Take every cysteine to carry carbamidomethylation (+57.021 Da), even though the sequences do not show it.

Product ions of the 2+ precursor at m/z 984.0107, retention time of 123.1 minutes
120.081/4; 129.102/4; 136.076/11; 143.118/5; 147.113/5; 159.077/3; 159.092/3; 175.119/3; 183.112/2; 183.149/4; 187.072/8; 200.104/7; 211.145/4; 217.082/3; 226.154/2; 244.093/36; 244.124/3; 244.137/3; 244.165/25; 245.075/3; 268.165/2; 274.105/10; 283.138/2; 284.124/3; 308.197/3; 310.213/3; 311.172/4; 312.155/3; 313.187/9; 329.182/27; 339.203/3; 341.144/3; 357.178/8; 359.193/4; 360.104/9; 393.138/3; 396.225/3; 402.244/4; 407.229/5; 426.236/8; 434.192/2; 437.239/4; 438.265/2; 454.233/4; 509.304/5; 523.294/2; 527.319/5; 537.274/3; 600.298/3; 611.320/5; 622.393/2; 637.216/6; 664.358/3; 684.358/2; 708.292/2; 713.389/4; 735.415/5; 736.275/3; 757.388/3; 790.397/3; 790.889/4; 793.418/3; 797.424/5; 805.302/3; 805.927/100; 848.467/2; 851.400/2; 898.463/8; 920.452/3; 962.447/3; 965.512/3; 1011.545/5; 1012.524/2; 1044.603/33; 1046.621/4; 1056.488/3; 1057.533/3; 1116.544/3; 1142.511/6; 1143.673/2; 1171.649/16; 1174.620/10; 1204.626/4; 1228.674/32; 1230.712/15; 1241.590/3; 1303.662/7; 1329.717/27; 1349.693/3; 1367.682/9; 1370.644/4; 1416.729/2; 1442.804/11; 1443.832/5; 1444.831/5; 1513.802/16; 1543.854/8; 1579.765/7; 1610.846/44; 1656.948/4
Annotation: 147.113 [y1], 244.165 [y2], 407.229 [y3], 611.320 [y5], 797.424 [y7], 898.463 [y8], 1011.545 [y9], 1174.620 [y10], 1303.662 [y11], 1416.729 [y12], 1513.802 [y13], 757.388 [y13²⁺], 1610.846 [y14], 805.927 [y14²⁺], 187.072 [b2], 244.093 [b3], 357.178 [b4], 454.233 [b5], 664.358 [b7], 793.418 [b8], 129.102 [y1-H2O], 226.154 [y2-H2O], 537.274 [y4-NH3], 159.077 [a2], 329.182 [a4], 426.236 [a5], 183.149 [internal LP-CO], 211.145 [internal LP], 268.165 [internal GLP], 308.197 [internal LPP], 437.239 [internal PPLE], 713.389 [internal PPLEYI], 120.081 [immonium F], 136.076 [immonium Y]
Top hit: GEGLPPLEYITSVGFYPK (near certain)
Chemical formula: C94H139N19O27
Calculated mass: 1966.0088 Da
Precursor mass error: -1.0 ppm
Share of listed intensity explained: 51%
Bonds covered: 14 of 17
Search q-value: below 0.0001
Neutral mass: 1966.007 Da
Residues the ladder does not order: G1-E2, S12-V13, G14-F15
Further peaks fit a co-eluting peptide: DEDYGGVSVPVISTWTLK, charge 2, m/z 983.49; its peaks: 245.075 [b2], 360.104 [b3], 736.275 [b7], 1044.603 [y9], 1143.673 [y10], 1230.712 [y11]

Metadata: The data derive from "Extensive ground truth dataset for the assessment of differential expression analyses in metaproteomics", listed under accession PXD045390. Proteolysis was carried out with trypsin. Fragmentation: HCD; instrument: Orbitrap Exploris 480.